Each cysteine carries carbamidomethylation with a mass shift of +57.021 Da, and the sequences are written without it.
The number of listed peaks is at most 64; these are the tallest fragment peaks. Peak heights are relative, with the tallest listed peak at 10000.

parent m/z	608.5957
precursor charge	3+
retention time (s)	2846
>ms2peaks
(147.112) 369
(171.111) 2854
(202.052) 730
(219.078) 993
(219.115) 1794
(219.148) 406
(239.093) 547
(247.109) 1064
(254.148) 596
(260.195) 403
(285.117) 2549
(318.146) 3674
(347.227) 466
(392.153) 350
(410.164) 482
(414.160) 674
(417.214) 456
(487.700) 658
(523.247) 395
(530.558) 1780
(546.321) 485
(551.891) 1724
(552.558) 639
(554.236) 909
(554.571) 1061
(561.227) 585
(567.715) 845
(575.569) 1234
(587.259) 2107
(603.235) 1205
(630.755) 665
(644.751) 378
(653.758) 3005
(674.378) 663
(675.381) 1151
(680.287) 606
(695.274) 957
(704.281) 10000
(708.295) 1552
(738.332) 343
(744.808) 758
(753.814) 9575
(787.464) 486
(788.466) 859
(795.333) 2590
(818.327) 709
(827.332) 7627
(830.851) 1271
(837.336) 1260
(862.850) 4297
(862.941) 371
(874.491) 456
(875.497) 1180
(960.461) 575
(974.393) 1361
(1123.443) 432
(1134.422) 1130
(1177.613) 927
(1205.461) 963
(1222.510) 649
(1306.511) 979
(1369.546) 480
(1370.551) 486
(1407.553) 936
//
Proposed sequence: VAM(+15.99)VTTACHEFFEHE - 99%
Modifications: oxidation on M3
Chemical formula: C79H114N20O26S2
Explained intensity: 79%
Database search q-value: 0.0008
Protein match: Protein S100-B (S100B, P04271)
Location: 78-92
Specificity: one end was not made by the enzyme
Stretches of unproven order: H14-E15
Peaks accounted for: 171.111 is b2, 219.078 is int. AM(+15.99), 219.115 is int. M(+15.99)V-CO, 247.109 is int. M(+15.99)V, 254.148 is b3-CH4SO, 285.117 is y2, 318.146 is b3, 410.164 is y6-H2O²⁺, 414.160 is y3, 417.214 is b4, 487.700 is y7²⁺, 551.891 is y13³⁺, 561.227 is y4, 567.715 is y8²⁺, 575.569 is y14³⁺, 587.259 is parent-CH4SO³⁺, 603.235 is y9²⁺, 644.751 is y10-H2O²⁺, 653.758 is y10²⁺, 695.274 is y11-H2O²⁺, 704.281 is y11²⁺, 708.295 is y5, 744.808 is y12-H2O²⁺, 753.814 is y12²⁺, 795.333 is y13-CH4SO²⁺, 818.327 is y13-H2O²⁺, 827.332 is y13²⁺, 830.851 is y14-CH4SO²⁺, 837.336 is y6, 862.850 is y14²⁺, 974.393 is y7, 1134.422 is y8, 1205.461 is y9, 1306.511 is y10, 1407.553 is y11

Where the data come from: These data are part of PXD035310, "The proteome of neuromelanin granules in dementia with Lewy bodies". Sample from Homo sapiens. For digestion, trypsin was used. Fragment spectra were generated by HCD and measured on Orbitrap Fusion Lumos.